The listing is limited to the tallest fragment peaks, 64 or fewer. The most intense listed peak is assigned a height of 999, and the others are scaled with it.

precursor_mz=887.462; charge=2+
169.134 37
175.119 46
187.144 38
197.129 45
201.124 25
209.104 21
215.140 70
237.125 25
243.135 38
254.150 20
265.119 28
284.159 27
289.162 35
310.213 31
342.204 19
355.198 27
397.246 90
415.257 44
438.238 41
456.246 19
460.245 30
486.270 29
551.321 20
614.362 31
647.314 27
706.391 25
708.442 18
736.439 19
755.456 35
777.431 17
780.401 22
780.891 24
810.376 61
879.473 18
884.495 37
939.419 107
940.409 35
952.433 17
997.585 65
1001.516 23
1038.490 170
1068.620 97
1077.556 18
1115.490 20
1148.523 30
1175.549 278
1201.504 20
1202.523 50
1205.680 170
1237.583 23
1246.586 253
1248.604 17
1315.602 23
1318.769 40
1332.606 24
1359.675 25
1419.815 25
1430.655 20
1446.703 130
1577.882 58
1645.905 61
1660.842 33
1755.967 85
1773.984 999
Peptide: ITISIAHVEYQTENR
Confidence: 0.99
Calculated monoisotopic mass: 1772.9057 Da | Intensity explained: 38% | Bonds covered: 12 of 14 | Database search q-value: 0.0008 | Precursor neutral mass: 1772.909 Da
What each peak is: {"y1": 175.119, "a2": 187.144, "b2-H2O": 197.129, "b2": 215.140, "y2": 289.162, "b3-H2O": 310.213, "b4-H2O": 397.246, "b4": 415.257, "y5": 647.314, "a7": 708.442, "b7": 736.439, "y13²⁺": 780.401, "y6": 810.376, "y7": 939.419, "y8": 1038.490, "y9": 1175.549, "y10": 1246.586, "y11": 1359.675, "y12": 1446.703, "y14": 1660.842}

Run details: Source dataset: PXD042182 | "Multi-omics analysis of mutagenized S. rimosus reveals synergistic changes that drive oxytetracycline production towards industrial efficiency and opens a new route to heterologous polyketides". Sample: Streptomyces rimosus subsp. rimosus. Protease: trypsin. Which instrument? Q Exactive HF. Where isotope peaks gave a fragment's charge, it was converted to its singly charged m/z.